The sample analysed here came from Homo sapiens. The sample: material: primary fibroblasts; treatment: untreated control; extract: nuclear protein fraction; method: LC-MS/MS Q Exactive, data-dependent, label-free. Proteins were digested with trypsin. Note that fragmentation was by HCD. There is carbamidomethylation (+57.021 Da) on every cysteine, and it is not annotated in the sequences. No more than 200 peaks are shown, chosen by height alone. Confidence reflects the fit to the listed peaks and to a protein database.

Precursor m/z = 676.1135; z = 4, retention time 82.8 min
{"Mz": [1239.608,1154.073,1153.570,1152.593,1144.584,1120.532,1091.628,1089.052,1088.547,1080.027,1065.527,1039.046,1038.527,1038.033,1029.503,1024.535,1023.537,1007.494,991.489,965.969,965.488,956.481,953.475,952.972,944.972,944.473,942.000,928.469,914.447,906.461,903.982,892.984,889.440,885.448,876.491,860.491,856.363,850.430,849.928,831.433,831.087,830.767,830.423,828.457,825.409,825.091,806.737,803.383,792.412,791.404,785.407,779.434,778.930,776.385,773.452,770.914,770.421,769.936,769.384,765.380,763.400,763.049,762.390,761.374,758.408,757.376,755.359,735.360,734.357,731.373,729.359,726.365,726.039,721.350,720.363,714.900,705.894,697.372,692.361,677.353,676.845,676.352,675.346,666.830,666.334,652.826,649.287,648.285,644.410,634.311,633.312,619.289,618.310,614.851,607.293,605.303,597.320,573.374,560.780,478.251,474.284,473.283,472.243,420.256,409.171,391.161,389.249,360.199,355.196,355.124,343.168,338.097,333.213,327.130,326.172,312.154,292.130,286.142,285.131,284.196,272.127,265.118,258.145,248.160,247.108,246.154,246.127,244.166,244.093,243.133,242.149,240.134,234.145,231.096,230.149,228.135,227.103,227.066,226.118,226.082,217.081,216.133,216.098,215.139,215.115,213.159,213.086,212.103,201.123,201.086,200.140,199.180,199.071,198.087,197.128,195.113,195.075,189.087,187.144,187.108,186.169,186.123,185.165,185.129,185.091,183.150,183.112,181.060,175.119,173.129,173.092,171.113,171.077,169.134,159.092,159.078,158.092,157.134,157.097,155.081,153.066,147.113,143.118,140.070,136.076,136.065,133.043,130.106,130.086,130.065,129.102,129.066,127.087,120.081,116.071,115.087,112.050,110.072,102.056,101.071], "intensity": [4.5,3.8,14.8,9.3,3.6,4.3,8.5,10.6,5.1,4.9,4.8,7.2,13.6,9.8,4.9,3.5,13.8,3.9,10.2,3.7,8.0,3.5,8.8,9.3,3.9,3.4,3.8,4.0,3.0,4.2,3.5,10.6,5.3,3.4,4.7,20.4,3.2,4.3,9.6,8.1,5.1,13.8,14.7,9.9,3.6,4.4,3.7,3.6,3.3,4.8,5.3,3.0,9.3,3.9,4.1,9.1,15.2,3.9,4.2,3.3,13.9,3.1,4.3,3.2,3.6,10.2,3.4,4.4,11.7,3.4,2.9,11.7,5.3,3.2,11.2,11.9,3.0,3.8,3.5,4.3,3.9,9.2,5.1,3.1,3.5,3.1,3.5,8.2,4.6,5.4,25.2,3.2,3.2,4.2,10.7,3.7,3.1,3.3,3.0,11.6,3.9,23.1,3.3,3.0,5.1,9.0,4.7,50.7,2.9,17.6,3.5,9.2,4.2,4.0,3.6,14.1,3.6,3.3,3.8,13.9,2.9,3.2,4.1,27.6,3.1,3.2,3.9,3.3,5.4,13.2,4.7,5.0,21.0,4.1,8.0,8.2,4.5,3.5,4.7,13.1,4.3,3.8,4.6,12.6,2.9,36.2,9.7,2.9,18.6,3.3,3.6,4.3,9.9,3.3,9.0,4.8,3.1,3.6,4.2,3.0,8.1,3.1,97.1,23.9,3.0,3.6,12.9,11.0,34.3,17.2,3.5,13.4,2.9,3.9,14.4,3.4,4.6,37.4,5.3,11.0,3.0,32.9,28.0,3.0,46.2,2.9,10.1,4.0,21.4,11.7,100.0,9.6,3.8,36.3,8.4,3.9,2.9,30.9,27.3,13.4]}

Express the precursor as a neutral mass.
In daltons, 2700.425, from (m/z − 1.00728) × 4.

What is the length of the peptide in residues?
24 residues.

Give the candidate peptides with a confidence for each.
LVALETGIQKERDKEAEALETETK
P(correct): 99%
Close rivals: none found

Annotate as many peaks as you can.
129.102 → y1-H2O
185.165 → a2
213.159 → b2
147.113 → y1
248.160 → y2
102.056 → E immonium
130.086 → y1-NH3
830.423 → y22+++
284.196 → b3
1038.527 → y18++ isotope
101.071 → Q immonium
478.251 → y4
607.293 → y5
1089.052 → y19++ isotope
991.489 → y9
1038.033 → y18++
952.972 → y16++
953.475 → y16++ isotope
116.071 → y2-NH3++
186.169 → a2 isotope
230.149 → y2-H2O
726.039 → y19+++
1088.547 → y19++
1080.027 → y19-NH3++
791.404 → y7
1120.532 → y10
130.106 → y1-H2O isotope
944.972 → y16-NH3++ isotope
806.737 → y21+++
692.361 → y18+++
944.473 → y16-NH3++
792.412 → y7 isotope

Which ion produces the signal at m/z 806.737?
The annotation at m/z 806.737 is y21+++, which stands for the last 21 residues (LETGIQKERDKEAEALETETK), charge 3+.